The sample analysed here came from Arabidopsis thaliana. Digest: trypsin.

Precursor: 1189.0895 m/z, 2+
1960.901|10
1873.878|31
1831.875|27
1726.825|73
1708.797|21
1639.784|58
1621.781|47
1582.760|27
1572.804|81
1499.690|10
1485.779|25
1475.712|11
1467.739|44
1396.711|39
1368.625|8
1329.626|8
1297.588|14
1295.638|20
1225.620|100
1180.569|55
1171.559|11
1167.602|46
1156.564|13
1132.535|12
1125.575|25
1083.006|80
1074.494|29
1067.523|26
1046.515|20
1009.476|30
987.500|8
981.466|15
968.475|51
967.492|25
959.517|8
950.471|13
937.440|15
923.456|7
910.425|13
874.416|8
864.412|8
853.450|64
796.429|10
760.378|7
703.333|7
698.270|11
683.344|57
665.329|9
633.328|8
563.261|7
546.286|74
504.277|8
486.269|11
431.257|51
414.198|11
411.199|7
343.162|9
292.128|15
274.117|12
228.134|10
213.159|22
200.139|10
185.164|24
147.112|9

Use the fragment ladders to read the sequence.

The neutral mass of the precursor (m/z 1189.0895, 2+) is 2376.164 Da.

y-ion series, C-terminus onward, starting at 19.018 (water plus a proton):
y1 147.112: +128.094 = K
y? 431.257: +284.145 = perhaps F + H, or Q + R (order unknown)
y? 546.286: +115.029 = a mass that would fit D
y? 683.344: +137.058 = H
y? 796.429: +113.085 = L/I
y? 853.450: +57.021 = G
y? 967.492: +114.042 = N
y? 1167.602: +200.110 = perhaps L/I + S, or T + V (order unknown)
y? 1396.711: +229.109 = perhaps Q + T (order unknown)
y? 1467.739: +71.028 = A
y? 1582.760: +115.021 = D
y? 1639.784: +57.024 = G
y? 1726.825: +87.041 = S
y? 1873.878: +147.053 = F
y? 1960.901: +87.023 = S
Subtracting the last y ion from MH+: 416.27 = a stretch of undetermined residues

For the b series, read from the N-terminus and start from a proton (1.007):
b2 213.159: +212.152 = perhaps L/I + V (order unknown)
b? 504.277: +291.118 = perhaps Q + Y (order unknown)
b? 910.425: +406.148 = a stretch of undetermined residues
b? 981.466: +71.041 = A
b? 1297.588: +316.122 = a stretch of undetermined residues
b? 1831.875: +534.287 = a stretch of undetermined residues

From b 213.159, y 1960.901 and the neutral mass: 204.12 = a stretch of undetermined residues
From b 1297.588, y 1167.602 and the neutral mass: 87.01 = S
From b 1297.588, y 967.492 and the neutral mass: 113.10 = L/I

Sequence with mass gaps: <212.152><204.12>SFSGDA<229.109>SLNGLH<115.029><284.145>K. Any L could be I.

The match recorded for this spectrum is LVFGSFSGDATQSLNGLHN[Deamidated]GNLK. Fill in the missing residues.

LV weighs 212.152, for the gap of 212.152.
FG weighs 204.090, for the gap of 204.12.
TQ weighs 229.106, for the gap of 229.109.
N[Deamidated] weighs 115.027, for the gap of 115.029.
GNL weighs 284.148, for the gap of 284.145.
Total: 2376.171 Da calculated, 2376.164 Da from the precursor.

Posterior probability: 0.99
Peak identities: [(1083.01, "y21(2+)"), (546.29, "y5"), (1726.83, "y17"), (853.45, "y8"), (1639.78, "y16"), (683.34, "y6"), (1180.57, "precursor-NH3(2+)"), (431.26, "y4"), (1621.78, "y16-H2O"), (1167.60, "y11"), (1467.74, "y14"), (1396.71, "y13"), (1873.88, "y18"), (1009.48, "y20(2+)"), (1074.49, "y21-NH3(2+)"), (1831.88, "b18"), (1582.76, "y15"), (967.49, "y9"), (185.16, "a2"), (213.16, "b2"), (1708.80, "y17-H2O"), (1295.64, "y12"), (937.44, "y18(2+)"), (292.13, "int(FGS)"), (981.47, "b10"), (1297.59, "b13"), (910.43, "b9"), (950.47, "y9-NH3"), (274.12, "int(FGS-H2O)"), (1132.54, "y22(2+)"), (486.27, "b5-H2O"), (200.14, "int(LN-CO)"), (1960.90, "y19"), (796.43, "y7"), (228.13, "int(LN)"), (147.11, "y1"), (504.28, "b5"), (633.33, "b6-H2O")]